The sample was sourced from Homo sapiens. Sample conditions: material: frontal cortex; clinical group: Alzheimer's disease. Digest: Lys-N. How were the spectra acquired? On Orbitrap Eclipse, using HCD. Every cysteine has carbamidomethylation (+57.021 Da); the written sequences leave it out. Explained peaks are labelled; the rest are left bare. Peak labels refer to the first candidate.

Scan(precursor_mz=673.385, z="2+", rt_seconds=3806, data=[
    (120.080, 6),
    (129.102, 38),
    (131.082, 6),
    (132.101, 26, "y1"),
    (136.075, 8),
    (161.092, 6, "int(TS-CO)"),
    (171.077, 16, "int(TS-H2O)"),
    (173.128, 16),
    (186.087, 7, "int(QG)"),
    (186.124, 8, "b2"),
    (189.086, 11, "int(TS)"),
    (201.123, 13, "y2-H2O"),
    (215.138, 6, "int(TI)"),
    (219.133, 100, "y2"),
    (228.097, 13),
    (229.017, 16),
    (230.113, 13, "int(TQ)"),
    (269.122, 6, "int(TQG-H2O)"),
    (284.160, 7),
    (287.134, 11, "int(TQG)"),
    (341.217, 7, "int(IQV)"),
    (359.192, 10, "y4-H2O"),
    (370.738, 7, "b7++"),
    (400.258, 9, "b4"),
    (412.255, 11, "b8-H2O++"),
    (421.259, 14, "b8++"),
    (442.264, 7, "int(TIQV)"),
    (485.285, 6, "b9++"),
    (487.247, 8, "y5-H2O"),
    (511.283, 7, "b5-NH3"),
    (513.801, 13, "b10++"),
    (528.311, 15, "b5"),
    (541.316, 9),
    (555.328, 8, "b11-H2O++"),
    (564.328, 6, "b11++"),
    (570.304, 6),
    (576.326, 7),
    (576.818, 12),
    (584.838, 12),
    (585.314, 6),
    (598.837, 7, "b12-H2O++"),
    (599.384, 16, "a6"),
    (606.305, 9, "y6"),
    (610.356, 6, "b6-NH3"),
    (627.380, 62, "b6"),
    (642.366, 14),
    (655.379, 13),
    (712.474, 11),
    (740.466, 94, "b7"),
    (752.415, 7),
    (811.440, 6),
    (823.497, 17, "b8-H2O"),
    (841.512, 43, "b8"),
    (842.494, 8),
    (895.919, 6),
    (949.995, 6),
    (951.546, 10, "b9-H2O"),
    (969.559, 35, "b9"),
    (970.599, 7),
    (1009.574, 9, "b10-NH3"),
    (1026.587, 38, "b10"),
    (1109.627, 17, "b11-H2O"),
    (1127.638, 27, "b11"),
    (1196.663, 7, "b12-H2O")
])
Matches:
#1 KGTIQVITQGTSL | 0.99
Modifications: none
Formula: C58H104N16O20
Share of listed intensity explained: 76%
Cleavages seen: 10 of 12
Neutral mass: 1344.755 Da